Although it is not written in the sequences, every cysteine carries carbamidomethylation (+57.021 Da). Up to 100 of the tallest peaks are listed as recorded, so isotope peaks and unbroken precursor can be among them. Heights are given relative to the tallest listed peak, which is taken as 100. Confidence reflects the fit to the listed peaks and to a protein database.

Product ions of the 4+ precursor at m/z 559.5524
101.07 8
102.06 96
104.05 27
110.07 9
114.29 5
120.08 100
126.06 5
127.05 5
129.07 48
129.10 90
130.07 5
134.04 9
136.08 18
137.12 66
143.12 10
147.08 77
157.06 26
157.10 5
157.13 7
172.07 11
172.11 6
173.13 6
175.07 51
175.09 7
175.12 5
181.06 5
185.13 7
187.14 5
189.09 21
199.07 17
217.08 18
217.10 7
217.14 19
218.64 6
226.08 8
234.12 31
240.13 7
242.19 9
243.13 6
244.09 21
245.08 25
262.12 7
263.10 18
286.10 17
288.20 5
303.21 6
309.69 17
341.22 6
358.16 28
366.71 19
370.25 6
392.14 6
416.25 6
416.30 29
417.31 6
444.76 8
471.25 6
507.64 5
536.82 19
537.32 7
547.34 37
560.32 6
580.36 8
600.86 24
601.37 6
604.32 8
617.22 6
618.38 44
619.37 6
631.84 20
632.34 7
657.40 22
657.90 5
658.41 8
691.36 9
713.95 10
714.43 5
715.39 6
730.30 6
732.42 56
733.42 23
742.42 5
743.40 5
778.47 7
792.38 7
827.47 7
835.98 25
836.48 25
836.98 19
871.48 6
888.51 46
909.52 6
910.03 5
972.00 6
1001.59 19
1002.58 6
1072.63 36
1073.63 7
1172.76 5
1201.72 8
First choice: SSENFDELLKALGVNAMLRK
Match confidence: 99%
Molecular formula: C97H163N27O31S
Calculated monoisotopic mass: 2234.1729 Da
Mass error: +3.4 ppm
Explained intensity: 75%
Backbone bonds with an ion: 16 of 19
Protein match: Cellular retinoic acid-binding protein 1 (CRABP1, P29762)
Measured neutral mass: 2234.180 Da
Order not fixed by the main ion series: E3-N4, R19-K20
Marked peaks:
m/z 102.06: imm. E
m/z 104.05: imm. M
m/z 120.08: imm. F
m/z 129.10: y1-H2O
m/z 147.08: a2
m/z 157.06: b2-H2O
m/z 157.10: int(GV)
m/z 157.13: int(AL-CO)
m/z 175.07: b2
m/z 185.13: int(AL)
m/z 189.09: int(SE-CO)
m/z 199.07: int(SE-H2O)
m/z 217.08: int(SE)
m/z 226.08: int(EN-H2O)
m/z 234.12: int(NF-CO)
m/z 242.19: int(LK)
m/z 243.13: int(EL)
m/z 244.09: int(EN)
m/z 245.08: int(DE)
m/z 262.12: int(NF)
m/z 263.10: int(FD)
m/z 286.10: b3-H2O
m/z 303.21: y2
m/z 309.69: y5++
m/z 341.22: int(ALGV)
m/z 358.16: int(DEL)
m/z 366.71: y6++
m/z 370.25: int(KALG)
m/z 392.14: int(FDE)
m/z 416.25: y7++
m/z 416.30: y3
m/z 444.76: y8++
m/z 536.82: y10++
m/z 537.32: y10++ isotope
m/z 547.34: y4
m/z 600.86: y11++
m/z 601.37: y11++ isotope
m/z 618.38: y5
m/z 657.40: y12++
m/z 713.95: y13++
m/z 715.39: y6-NH3
m/z 732.42: y6
m/z 733.42: y6 isotope
m/z 778.47: y14++
m/z 827.47: y15-NH3++
m/z 835.98: y15++
m/z 836.48: y15++ isotope
m/z 836.98: y15++ 2nd isotope
m/z 871.48: y8-NH3
m/z 888.51: y8
m/z 909.52: y16++
m/z 910.03: y16++ isotope
m/z 1001.59: y9
m/z 1072.63: y10
m/z 1073.63: y10 isotope

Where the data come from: The sample under study is from Homo sapiens. Conditions of this sample: strain: MCF-7; material: cell lysate; method: SILAC, Q Exactive; silac pair: MCF-7 vs MCF-7 control. Protein digestion was performed with trypsin. The method of fragmentation was HCD.